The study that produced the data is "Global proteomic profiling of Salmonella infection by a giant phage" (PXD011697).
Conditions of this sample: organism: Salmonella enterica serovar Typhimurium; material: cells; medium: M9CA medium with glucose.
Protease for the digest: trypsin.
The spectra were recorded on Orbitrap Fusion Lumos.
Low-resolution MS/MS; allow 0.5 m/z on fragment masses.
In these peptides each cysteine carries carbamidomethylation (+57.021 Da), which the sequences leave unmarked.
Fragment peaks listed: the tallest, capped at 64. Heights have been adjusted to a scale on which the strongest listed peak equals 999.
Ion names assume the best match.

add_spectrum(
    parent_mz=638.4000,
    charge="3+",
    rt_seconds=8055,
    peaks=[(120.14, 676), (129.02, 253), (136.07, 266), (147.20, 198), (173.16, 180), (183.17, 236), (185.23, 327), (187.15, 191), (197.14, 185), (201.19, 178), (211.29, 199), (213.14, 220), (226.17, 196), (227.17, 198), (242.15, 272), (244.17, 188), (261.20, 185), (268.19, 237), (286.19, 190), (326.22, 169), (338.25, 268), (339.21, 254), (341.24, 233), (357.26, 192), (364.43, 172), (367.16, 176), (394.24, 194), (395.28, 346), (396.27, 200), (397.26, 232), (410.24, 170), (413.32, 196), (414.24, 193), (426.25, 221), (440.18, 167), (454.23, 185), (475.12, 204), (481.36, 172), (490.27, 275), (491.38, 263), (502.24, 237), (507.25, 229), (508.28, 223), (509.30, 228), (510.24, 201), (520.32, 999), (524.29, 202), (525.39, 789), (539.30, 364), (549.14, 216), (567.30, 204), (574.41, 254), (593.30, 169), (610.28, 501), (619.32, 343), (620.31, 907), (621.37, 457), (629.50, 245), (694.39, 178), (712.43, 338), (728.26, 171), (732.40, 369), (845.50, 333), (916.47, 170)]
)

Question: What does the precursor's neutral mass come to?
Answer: Result 1912.178 Da; calc: (m/z − 1.00728) × 3.

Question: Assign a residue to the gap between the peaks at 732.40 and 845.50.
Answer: That is a gap of 113.10, so it matches leucine or isoleucine (L/I) (residue mass 113.08).

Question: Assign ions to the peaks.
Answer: 147.20 = y1 | 520.32 = y4 | 619.32 = y5 | 732.40 = y6 | 845.50 = y7 | 916.47 = y8 | 509.30 = y9^2 | 242.15 = b2 | 502.24 = b4 | 712.43 = b6 | 129.02 = y1-H2O | 694.39 = b6-H2O | 490.27 = b9-H2O^2 | 120.14 = imm(F) | 136.07 = imm(Y)

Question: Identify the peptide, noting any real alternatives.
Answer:
#1 QLLFPLLATALIVPYLK: 0.98

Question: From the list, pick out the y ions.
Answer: y1, y4, y5, y6, y7, y8 and y9.

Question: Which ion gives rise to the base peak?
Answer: mz=520.32; ion=y4; description=the last 4 residues (PYLK), charge 1+

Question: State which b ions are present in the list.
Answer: b2, b4 and b6.